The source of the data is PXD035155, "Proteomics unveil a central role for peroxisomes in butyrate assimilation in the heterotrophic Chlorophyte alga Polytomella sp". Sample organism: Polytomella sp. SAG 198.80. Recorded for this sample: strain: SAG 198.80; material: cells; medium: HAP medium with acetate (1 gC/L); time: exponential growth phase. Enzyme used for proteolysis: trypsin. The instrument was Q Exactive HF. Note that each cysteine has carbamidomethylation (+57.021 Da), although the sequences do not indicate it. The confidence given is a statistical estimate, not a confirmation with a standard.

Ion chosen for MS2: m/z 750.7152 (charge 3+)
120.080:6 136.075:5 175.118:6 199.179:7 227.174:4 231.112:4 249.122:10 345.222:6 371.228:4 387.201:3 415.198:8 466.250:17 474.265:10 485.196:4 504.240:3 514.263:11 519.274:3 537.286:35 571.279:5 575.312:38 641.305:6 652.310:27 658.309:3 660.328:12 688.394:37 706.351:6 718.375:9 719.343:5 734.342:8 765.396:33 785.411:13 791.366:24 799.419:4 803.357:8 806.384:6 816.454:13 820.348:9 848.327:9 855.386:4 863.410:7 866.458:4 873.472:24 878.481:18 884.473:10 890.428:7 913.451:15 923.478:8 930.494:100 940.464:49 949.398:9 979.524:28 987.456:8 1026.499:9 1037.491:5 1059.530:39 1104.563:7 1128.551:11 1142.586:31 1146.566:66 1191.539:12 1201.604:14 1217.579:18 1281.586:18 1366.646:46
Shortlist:
- LIGSPPGYVGYSEGGQLTEAVR [0.99]
Intensity explained: 53%
Cleavages seen: 14 of 21
From protein: Clp R domain-containing protein (PPAR00522_LOCUS14104, A0A7S0V3A7)
Order taken from the database: G3-S4, P5-Y8, G10-Y11, A20-V21
Ions assigned: y1 = 175.118, y3 = 345.222, y4 = 474.265, y5 = 575.312, y6 = 688.394, y7 = 816.454, y8 = 873.472, y9 = 930.494, y10 = 1059.530, y11 = 1146.566, y13 = 1366.646, y18++ = 940.464, b2 = 227.174, b4 = 371.228, b8 = 785.411, b9 = 884.473, b11 = 1104.563, y7-NH3 = 799.419, y11-H2O = 1128.551, y15-NH3++ = 806.384, a2 = 199.179, internal-PPGY = 415.198, internal-PPGYV = 514.263, internal-PPGYVG = 571.279, Y immonium = 136.075